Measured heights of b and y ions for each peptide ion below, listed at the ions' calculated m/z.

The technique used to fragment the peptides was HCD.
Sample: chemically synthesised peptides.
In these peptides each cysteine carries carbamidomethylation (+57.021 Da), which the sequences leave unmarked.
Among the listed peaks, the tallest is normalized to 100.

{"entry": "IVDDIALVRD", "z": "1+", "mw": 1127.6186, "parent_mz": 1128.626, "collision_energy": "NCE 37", "ms2": [[213.1598,40.0,"b2"],[290.1459,14.0,"y2"],[328.1867,13.0,"b3"],[389.2143,10.0,"y3"],[443.2137,85.0,"b4"],[502.2984,8.0,"y4"],[556.2977,17.0,"b5"],[573.3355,13.0,"y5"],[627.3348,29.0,"b6"],[686.4196,100.0,"y6"],[740.4189,3.0,"b7"],[801.4465,51.0,"y7"],[916.4734,4.0,"y8"],[995.5884,7.0,"b9"]]}

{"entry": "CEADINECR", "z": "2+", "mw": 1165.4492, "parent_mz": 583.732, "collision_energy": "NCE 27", "ms2": [[175.1190,4.0,"y1"],[290.0805,56.0,"b2"],[335.1496,13.0,"y2"],[361.1176,23.0,"b3"],[439.1953,1.0,"y7^2"],[464.1922,8.0,"y3"],[476.1446,20.0,"b4"],[578.2351,46.0,"y4"],[589.2286,6.0,"b5"],[691.3192,30.0,"y5"],[806.3461,46.0,"y6"],[832.3141,1.0,"b7"],[877.3832,100.0,"y7"],[1006.4258,10.0,"y8"]]}

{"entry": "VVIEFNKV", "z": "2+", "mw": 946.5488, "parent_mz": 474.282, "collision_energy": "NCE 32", "ms2": [[199.1441,93.0,"b2"],[246.1812,42.0,"y2"],[360.2242,27.0,"y3"],[507.2926,56.0,"y4"],[636.3351,50.0,"y5"],[749.4192,100.0,"y6"],[848.4876,18.0,"y7"]]}

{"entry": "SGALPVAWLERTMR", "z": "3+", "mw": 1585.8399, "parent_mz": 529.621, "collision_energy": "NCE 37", "ms2": [[145.0608,20.0,"b2"],[175.1190,9.0,"y1"],[216.0979,33.0,"b3"],[329.1819,2.0,"b4"],[407.2071,2.0,"y3"],[496.2607,2.0,"y7^2"],[531.7793,17.0,"y8^2"],[563.3082,6.0,"y4"],[581.3135,11.0,"y9^2"],[629.8399,100.0,"y10^2"],[686.3819,8.0,"y11^2"],[721.9005,3.0,"y12^2"],[750.4112,3.0,"y13^2"],[805.4349,1.0,"y6"],[1062.5513,2.0,"y8"]]}

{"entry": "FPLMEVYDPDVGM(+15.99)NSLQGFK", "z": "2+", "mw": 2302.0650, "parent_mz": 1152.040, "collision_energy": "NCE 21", "ms2": [[618.2956,14.3,"b5"],[717.3640,42.8,"b6"],[880.4274,28.6,"b7"],[995.4543,100.0,"b8"],[997.4772,28.6,"y9"],[1308.6252,100.0,"y12"],[1423.6522,28.6,"y13"],[1586.7156,28.6,"y14"]]}

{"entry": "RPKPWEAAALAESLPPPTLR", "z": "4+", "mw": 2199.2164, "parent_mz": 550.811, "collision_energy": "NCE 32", "ms2": [[175.1190,3.0,"y1"],[243.6554,2.0,"y4^2"],[254.1611,6.0,"b2"],[288.2030,2.0,"y2"],[292.1818,17.0,"y5^2"],[340.7081,56.0,"y6^2"],[433.2376,2.0,"b7^2"],[468.7561,5.0,"b8^2"],[469.9175,1.0,"b13^3"],[486.3035,13.0,"y4"],[504.2747,23.0,"b9^2"],[505.2875,3.0,"y9^2"],[540.8060,1.0,"y10^2"],[560.8167,31.0,"b10^2"],[583.3562,29.0,"y5"],[596.3353,18.0,"b11^2"],[597.3481,3.0,"y11^2"],[660.8566,13.0,"b12^2"],[680.4090,100.0,"y6"],[704.3726,10.0,"b13^2"],[793.4930,2.0,"y7"],[794.4308,2.0,"b6"],[880.5251,2.0,"y8"],[936.5050,2.0,"b8"],[1007.5421,6.0,"b9"],[1120.6262,5.0,"b10"],[1191.6633,2.0,"b11"]]}

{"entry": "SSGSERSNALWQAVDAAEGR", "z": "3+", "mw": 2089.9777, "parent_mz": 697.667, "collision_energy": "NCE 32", "ms2": [[175.0713,4.0,"b2"],[175.1190,5.0,"y1"],[232.1404,18.0,"y2"],[361.1830,8.0,"y3"],[432.2201,17.0,"y4"],[438.6939,8.0,"b9^2"],[495.2360,5.0,"b10^2"],[503.2572,51.0,"y5"],[551.7675,2.0,"y10^2"],[588.2756,19.0,"b11^2"],[604.2686,3.0,"b6"],[618.2842,73.0,"y6"],[652.3049,15.0,"b12^2"],[687.8235,16.0,"b13^2"],[691.3005,1.0,"b7"],[717.3526,64.0,"y7"],[788.3897,96.0,"y8"],[805.3435,6.0,"b8"],[876.3806,37.0,"b9"],[916.4483,40.0,"y9"],[958.9403,5.0,"b19^2"],[989.4647,100.0,"b10"],[1002.4801,1.0,"y19^2"],[1102.5276,20.0,"y10"],[1175.5439,28.0,"b11"],[1303.6025,3.0,"b12"]]}

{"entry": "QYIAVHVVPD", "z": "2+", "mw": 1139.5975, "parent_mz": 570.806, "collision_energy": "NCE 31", "ms2": [[231.0975,100.0,"y2"],[292.1292,4.0,"b2"],[330.1660,4.0,"y3"],[356.6925,5.0,"b6^2"],[405.2133,3.0,"b3"],[406.2267,2.0,"b7^2"],[575.3188,2.0,"b5"],[712.3777,6.0,"b6"],[811.4461,10.0,"b7"],[849.4828,2.0,"y8"],[910.5145,5.0,"b8"]]}

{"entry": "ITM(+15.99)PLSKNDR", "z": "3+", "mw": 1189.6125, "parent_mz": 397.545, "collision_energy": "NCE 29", "ms2": [[175.1190,15.0,"y1"],[215.1390,4.0,"b2"],[366.7036,4.0,"y6^2"],[404.1888,9.0,"y3"],[415.2299,63.0,"y7^2"],[488.7477,13.0,"y8^2"],[532.2838,7.0,"y4"],[539.2715,18.0,"y9^2"],[619.3158,34.0,"y5"],[732.3999,13.0,"y6"],[829.4526,100.0,"y7"]]}

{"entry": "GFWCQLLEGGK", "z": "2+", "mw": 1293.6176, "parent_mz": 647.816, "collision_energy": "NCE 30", "ms2": [[147.1128,23.0,"y1"],[204.1343,3.0,"y2"],[205.0972,9.0,"b2"],[261.1557,42.0,"y3"],[390.1983,28.0,"y4"],[391.1765,11.0,"b3"],[452.7315,3.0,"y8^2"],[503.2824,33.0,"y5"],[545.7711,33.0,"y9^2"],[616.3665,33.0,"y6"],[744.4250,44.0,"y7"],[904.4557,100.0,"y8"],[1090.5350,35.0,"y9"]]}

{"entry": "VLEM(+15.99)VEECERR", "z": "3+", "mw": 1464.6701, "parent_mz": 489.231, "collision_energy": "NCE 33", "ms2": [[175.1190,28.2,"y1"],[213.1598,28.2,"b2"],[310.6503,10.3,"y4^2"],[331.2201,20.5,"y2"],[375.1716,20.5,"y5^2"],[439.6929,17.9,"y6^2"],[489.2378,43.6,"b4"],[562.7448,35.9,"y8^2"],[627.2661,100.0,"y9^2"],[683.8081,53.9,"y10^2"]]}

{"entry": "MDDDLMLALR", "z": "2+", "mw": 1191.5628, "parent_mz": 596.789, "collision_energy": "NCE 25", "ms2": [[175.1190,15.0,"y1"],[247.0747,38.0,"b2"],[288.2030,20.0,"y2"],[359.2401,43.0,"y3"],[362.1017,20.0,"b3"],[472.3242,61.0,"y4"],[477.1286,31.0,"b4"],[590.2126,25.0,"b5"],[603.3647,100.0,"y5"],[716.4487,34.0,"y6"],[721.2531,12.0,"b6"],[831.4757,27.0,"y7"],[834.3372,5.0,"b7"],[946.5026,84.0,"y8"],[1061.5295,74.0,"y9"]]}